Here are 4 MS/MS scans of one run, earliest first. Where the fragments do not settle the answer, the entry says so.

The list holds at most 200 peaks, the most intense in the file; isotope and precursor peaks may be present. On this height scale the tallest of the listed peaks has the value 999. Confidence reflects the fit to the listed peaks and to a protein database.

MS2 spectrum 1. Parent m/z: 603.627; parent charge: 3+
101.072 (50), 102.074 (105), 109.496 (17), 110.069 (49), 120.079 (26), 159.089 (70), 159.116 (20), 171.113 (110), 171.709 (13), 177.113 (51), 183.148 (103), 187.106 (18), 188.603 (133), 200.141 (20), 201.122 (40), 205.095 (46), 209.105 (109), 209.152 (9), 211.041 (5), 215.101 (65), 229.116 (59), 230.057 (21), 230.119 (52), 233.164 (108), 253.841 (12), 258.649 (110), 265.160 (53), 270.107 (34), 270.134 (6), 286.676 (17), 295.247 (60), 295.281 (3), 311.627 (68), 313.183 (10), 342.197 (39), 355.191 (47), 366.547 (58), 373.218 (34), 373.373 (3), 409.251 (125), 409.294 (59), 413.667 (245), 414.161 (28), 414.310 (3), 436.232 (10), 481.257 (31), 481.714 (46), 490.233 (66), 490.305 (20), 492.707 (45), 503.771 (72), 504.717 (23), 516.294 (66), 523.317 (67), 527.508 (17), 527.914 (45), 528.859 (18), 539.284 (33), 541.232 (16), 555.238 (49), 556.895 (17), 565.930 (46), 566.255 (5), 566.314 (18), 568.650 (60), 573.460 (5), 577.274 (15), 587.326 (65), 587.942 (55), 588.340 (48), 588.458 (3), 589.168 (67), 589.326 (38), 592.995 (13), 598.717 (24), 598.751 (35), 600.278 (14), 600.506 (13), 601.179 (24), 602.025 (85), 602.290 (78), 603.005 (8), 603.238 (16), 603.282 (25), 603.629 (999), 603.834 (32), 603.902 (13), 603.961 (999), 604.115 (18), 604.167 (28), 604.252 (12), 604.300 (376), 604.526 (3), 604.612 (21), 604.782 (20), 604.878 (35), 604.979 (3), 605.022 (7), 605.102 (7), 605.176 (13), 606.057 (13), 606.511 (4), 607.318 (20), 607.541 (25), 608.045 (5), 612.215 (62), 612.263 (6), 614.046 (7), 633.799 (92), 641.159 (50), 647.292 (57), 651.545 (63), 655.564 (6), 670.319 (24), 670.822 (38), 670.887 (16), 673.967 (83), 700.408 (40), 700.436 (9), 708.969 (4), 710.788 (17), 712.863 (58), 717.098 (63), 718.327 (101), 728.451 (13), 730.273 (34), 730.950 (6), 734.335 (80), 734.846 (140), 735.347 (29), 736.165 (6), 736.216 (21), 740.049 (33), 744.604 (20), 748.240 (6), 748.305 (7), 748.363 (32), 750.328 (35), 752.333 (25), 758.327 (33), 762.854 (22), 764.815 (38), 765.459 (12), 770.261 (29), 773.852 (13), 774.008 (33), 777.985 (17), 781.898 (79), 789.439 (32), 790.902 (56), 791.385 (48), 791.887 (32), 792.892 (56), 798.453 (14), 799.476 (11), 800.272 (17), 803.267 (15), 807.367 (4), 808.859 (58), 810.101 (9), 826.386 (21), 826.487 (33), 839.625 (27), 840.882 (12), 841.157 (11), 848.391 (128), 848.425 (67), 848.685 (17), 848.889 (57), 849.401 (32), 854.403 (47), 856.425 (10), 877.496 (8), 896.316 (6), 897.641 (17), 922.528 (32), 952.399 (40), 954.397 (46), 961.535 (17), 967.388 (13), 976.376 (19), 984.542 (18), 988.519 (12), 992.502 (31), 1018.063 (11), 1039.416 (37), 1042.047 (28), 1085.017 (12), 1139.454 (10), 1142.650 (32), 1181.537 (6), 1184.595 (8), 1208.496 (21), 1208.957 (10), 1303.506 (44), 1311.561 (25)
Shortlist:
  IDIPSFDWPIAPFPR + a potassium ion in place of a proton (+37.956 Da) (site open) (long shot)
Observed mass: 1807.859 Da
Annotated peaks:
| m/z | ion |
|---|---|
| 120.079 | immonium F |
| 159.089 | immonium W |
| 201.122 | a2 |
| 229.116 | b2 |
| 258.649 | y4²⁺ |
| 342.197 | b3 |
| 516.294 | y4 |
| 565.930 | y14³⁺ |
| 587.326 | y5 |
| 603.629 | prec³⁺ |
| 603.961 | prec³⁺ iso1 |
| 633.799 | y10-NH3²⁺ |
| 700.408 | y6 |
| 734.335 | y12²⁺ |
| 848.391 | y14²⁺ |
| 848.889 | y14²⁺ iso1 |

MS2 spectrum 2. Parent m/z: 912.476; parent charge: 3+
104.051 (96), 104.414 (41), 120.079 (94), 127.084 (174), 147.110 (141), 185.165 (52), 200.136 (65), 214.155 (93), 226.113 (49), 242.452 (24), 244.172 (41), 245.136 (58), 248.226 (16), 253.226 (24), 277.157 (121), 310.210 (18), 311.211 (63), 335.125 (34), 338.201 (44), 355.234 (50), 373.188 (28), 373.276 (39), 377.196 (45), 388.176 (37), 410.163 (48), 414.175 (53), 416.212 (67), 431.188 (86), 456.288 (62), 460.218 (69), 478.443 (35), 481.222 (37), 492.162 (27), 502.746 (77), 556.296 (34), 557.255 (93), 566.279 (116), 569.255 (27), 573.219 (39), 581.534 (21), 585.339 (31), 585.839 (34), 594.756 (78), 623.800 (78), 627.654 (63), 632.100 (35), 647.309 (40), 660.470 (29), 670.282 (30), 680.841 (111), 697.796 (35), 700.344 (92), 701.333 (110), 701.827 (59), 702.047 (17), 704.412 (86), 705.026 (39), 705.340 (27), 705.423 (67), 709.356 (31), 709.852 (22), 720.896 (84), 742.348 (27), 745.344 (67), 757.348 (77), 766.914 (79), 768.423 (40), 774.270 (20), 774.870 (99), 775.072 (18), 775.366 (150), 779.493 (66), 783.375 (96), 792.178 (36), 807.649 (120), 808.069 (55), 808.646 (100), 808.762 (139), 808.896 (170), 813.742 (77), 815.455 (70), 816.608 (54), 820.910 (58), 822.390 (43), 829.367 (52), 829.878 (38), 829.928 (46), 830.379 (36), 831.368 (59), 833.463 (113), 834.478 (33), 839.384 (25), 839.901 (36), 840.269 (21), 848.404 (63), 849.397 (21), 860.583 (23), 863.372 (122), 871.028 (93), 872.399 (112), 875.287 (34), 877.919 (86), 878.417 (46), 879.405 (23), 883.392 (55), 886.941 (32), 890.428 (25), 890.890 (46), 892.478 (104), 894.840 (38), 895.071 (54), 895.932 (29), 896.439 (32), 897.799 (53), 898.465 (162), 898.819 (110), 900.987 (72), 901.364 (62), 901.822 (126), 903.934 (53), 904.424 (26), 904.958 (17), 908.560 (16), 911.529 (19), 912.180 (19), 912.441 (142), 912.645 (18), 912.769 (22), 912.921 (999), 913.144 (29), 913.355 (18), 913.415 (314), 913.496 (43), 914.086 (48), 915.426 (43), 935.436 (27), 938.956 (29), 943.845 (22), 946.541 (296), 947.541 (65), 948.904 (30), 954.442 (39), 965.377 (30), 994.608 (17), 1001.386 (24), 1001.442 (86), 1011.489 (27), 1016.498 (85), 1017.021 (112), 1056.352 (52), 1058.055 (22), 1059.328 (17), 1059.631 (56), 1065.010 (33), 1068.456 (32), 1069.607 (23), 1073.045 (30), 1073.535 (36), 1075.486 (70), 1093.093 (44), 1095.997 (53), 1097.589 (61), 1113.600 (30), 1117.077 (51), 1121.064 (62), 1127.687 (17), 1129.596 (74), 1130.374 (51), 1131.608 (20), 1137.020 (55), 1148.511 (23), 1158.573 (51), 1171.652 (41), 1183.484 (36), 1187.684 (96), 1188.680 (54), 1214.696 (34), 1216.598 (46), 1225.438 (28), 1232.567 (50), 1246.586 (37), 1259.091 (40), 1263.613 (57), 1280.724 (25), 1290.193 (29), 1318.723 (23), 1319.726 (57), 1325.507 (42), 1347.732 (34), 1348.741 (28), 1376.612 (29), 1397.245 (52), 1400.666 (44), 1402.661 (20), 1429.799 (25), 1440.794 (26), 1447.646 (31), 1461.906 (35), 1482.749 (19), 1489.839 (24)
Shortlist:
  VIGMHYFSPVDK[Carbamyl]MQLLEIITTEK (very likely)
Formula: C124H199N29O36S2
Bond coverage: 15 of 22
Observed mass: 2734.406 Da
Order taken from the database: V1-Y6, P9-V10, T21-E22
Annotated peaks:
| m/z | ion |
|---|---|
| 104.051 | immonium M |
| 120.079 | immonium F |
| 147.110 | y1 |
| 185.165 | a2 |
| 355.234 | QLL internal |
| 373.188 | MQL internal |
| 377.196 | y3 |
| 566.279 | b10²⁺ |
| 585.339 | y10-H2O²⁺ |
| 585.839 | y10-NH3²⁺ |
| 623.800 | b11²⁺ |
| 700.344 | b12-H2O²⁺ |
| 701.333 | b6 |
| 704.412 | y6 |
| 709.356 | b12²⁺ |
| 709.852 | b12²⁺ iso1 |
| 742.348 | PVDK[Carbamyl]MQ internal |
| 774.870 | b13²⁺ |
| 775.366 | b13²⁺ iso1 |
| 815.455 | y7-H2O |
| 833.463 | y7 |
| 848.404 | b7 |
| 886.941 | b15-NH3²⁺ |
| 892.478 | y15-NH3²⁺ |
| 900.987 | y15²⁺ |
| 935.436 | b8 |
| 946.541 | y8 |
| 947.541 | y8 iso1 |
| 1016.498 | b17²⁺ |
| 1059.631 | y9 |
| 1073.045 | b18²⁺ |
| 1121.064 | b19-NH3²⁺ |
| 1129.596 | b19²⁺ |
| 1187.684 | y10 |
| 1188.680 | y10 iso1 |
| 1246.586 | b11 |
| 1318.723 | y11 |
| 1400.666 | b12-NH3 |
| 1489.839 | y12 |

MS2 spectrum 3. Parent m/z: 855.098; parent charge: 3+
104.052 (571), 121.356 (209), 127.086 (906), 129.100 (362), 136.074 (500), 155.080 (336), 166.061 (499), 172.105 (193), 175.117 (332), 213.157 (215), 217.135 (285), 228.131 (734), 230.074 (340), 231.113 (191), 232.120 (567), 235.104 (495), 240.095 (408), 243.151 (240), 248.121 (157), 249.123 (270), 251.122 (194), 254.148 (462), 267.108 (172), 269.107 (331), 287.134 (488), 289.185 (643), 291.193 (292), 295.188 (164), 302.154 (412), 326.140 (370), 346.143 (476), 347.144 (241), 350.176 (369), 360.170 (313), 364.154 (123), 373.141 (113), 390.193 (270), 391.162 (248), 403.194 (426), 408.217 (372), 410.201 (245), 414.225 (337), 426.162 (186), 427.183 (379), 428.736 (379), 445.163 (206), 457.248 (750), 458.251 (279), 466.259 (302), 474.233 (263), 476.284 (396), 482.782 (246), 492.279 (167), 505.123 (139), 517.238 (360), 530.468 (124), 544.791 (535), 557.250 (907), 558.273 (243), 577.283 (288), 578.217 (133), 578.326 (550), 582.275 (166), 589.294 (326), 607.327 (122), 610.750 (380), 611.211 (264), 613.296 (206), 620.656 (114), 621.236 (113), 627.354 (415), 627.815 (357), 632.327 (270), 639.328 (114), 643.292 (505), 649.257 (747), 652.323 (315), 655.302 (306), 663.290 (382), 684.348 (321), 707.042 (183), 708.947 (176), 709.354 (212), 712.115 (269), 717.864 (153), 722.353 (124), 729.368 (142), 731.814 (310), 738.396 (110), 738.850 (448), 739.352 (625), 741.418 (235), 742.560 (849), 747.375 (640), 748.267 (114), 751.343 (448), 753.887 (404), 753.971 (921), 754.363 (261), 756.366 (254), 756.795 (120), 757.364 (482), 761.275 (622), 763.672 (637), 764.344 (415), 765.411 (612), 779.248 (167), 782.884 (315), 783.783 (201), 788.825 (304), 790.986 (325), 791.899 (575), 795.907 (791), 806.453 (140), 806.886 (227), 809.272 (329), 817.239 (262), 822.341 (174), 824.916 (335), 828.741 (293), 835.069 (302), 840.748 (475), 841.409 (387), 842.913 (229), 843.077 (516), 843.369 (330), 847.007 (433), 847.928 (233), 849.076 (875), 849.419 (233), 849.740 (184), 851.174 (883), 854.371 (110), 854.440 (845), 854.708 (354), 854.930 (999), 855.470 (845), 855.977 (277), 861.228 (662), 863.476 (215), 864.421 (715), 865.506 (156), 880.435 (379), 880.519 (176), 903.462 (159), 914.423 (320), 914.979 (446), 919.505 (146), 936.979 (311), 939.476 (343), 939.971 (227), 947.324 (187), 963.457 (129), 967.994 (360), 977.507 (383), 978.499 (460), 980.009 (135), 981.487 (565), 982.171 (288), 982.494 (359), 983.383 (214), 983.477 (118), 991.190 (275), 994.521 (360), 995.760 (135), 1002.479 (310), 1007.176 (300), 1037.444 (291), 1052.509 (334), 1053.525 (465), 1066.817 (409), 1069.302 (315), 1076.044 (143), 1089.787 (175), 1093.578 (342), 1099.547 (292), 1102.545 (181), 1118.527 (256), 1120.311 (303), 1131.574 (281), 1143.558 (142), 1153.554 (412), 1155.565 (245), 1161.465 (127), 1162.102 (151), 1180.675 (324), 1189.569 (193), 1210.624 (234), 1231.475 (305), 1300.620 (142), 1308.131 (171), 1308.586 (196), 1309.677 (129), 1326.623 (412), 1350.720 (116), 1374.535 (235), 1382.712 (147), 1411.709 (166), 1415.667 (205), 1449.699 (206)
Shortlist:
  TPFGAYGGLLK[Carbamyl]DFTATDLSEFAAK (long shot)
Observed mass: 2562.272 Da
Annotated peaks:
| m/z | ion |
|---|---|
| 129.100 | y1-H2O |
| 136.074 | immonium Y |
| 289.185 | y3 |
| 403.194 | b4 |
| 474.233 | b5 |
| 577.283 | y11²⁺ |
| 632.327 | b12²⁺ |
| 652.323 | y6 |
| 747.375 | b14-H2O²⁺ |
| 751.343 | b8 |
| 756.366 | b14²⁺ |
| 765.411 | y7 |
| 782.884 | b15-H2O²⁺ |
| 791.899 | b15²⁺ |
| 841.409 | y15-H2O²⁺ |
| 849.076 | prec-H2O³⁺ |
| 864.421 | b9 |
| 880.435 | y8 |
| 963.457 | y9-H2O |
| 977.507 | b10 |
| 981.487 | y9 |
| 982.494 | y9 iso1 |
| 1052.509 | y10 |
| 1131.574 | b11-NH3 |
| 1153.554 | y11 |
| 1300.620 | y12 |
| 1415.667 | y13 |

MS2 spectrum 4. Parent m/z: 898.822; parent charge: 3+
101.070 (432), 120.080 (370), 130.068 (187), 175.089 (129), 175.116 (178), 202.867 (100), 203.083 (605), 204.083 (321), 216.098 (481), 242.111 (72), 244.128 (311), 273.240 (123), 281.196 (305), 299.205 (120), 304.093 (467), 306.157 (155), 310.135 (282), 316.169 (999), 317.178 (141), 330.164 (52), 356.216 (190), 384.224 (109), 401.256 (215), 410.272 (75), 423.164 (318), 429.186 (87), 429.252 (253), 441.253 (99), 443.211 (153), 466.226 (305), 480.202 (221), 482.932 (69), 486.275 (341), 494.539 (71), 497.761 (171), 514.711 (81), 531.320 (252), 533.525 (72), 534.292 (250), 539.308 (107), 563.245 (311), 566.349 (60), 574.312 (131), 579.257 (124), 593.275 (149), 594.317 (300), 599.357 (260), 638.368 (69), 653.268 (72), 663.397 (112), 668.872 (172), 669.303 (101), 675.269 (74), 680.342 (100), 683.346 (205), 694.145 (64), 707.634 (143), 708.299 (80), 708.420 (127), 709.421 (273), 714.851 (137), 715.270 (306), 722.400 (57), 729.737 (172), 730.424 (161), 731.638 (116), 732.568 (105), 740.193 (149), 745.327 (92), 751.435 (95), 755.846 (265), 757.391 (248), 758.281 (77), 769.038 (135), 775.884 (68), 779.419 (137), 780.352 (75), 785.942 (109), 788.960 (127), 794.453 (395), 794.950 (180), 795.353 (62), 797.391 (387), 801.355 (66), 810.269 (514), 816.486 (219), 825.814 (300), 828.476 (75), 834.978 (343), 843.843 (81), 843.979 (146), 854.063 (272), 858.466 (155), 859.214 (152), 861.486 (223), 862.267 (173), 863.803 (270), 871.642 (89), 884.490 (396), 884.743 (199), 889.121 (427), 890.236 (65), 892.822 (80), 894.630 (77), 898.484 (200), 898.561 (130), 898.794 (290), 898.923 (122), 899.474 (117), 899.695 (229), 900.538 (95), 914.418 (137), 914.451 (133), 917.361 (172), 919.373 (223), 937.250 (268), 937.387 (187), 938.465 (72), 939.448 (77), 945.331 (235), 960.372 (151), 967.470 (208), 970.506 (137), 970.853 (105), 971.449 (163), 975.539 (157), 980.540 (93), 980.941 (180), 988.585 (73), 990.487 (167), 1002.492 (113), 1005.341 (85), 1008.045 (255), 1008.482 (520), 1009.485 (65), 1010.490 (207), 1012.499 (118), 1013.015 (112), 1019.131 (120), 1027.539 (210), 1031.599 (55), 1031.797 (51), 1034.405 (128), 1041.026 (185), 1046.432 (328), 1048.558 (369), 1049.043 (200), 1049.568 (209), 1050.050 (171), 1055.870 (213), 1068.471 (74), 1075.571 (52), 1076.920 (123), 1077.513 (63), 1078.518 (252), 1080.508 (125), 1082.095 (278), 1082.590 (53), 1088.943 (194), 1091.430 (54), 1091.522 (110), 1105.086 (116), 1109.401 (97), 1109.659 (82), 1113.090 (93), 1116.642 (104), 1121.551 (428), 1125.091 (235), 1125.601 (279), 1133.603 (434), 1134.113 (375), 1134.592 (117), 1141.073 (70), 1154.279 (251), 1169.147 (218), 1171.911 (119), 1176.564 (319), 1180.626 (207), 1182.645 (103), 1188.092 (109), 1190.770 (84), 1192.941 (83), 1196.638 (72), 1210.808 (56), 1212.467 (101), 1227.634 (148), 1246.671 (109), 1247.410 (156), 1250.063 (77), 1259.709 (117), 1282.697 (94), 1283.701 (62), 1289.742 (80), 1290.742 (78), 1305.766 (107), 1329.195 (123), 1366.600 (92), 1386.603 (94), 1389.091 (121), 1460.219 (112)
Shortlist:
  MALIGLGVSHPVLK[Carbamyl]QVAEQFLNMR (toss-up)
Observed mass: 2693.444 Da
Annotated peaks:
| m/z | ion |
|---|---|
| 101.070 | immonium Q |
| 120.080 | immonium F |
| 175.089 | a2 |
| 175.116 | y1 |
| 203.083 | b2 |
| 244.128 | GVS internal |
| 306.157 | y2 |
| 316.169 | b3 |
| 401.256 | a4 |
| 429.252 | b4 |
| 486.275 | b5 |
| 599.357 | b6 |
| 638.368 | b7-H2O |
| 680.342 | y5 |
| 730.424 | b14²⁺ |
| 785.942 | b15-NH3²⁺ |
| 794.453 | b15²⁺ |
| 794.950 | b15²⁺ iso1 |
| 834.978 | b16-H2O²⁺ |
| 843.979 | b16²⁺ |
| 858.466 | y14²⁺ |
| 892.822 | prec-H2O³⁺ |
| 970.506 | y16²⁺ |
| 990.487 | y8-H2O |
| 1008.045 | b19²⁺ |
| 1008.482 | y8 |
| 1009.485 | y8 iso1 |
| 1048.558 | y18²⁺ |
| 1105.086 | y19²⁺ |
| 1125.091 | y20-NH3²⁺ |
| 1125.601 | y20-NH3²⁺ iso1 |
| 1133.603 | y20²⁺ |
| 1134.113 | y20²⁺ iso1 |
| 1246.671 | y22²⁺ |

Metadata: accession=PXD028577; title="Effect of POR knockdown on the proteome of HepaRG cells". Taxon: Homo sapiens. Sample conditions: strain: HepaRG; material: differentiated HepaRG cells; genotype: vector control. Digestion was done with trypsin. Spectrometer: 6550 iFunnel Q-TOF LC/MS.